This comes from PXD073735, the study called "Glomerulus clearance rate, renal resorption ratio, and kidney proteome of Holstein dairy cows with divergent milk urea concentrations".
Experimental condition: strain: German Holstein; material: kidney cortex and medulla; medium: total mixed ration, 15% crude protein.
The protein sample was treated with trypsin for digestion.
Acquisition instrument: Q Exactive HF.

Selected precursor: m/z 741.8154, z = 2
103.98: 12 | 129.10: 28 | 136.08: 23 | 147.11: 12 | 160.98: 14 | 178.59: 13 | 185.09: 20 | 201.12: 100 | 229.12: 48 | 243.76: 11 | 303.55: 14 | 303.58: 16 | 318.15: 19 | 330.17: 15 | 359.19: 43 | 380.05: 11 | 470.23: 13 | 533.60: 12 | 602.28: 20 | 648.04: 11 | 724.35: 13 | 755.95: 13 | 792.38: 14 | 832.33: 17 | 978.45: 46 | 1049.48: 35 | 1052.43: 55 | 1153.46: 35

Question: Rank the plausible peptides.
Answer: DLTTGYDDNEPDK
Reliability: 99%

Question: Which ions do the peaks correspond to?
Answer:
m/z 129.10: y1-H2O
m/z 136.08: immonium Y
m/z 147.11: y1
m/z 201.12: a2
m/z 229.12: b2
m/z 330.17: b3
m/z 359.19: y3
m/z 470.23: b5-H2O
m/z 602.28: y5
m/z 832.33: y7
m/z 1052.43: y9
m/z 1153.46: y10

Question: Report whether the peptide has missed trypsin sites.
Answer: None were missed.

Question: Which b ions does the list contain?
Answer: b2 and b3.

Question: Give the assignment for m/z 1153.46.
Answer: At m/z 1153.46: y10, corresponding to the last 10 residues (TGYDDNEPDK), charge 1+.

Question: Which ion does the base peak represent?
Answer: The peak at m/z 201.12 is the ion a2, which here means the first 2 residues (DL), charge 1+, minus CO.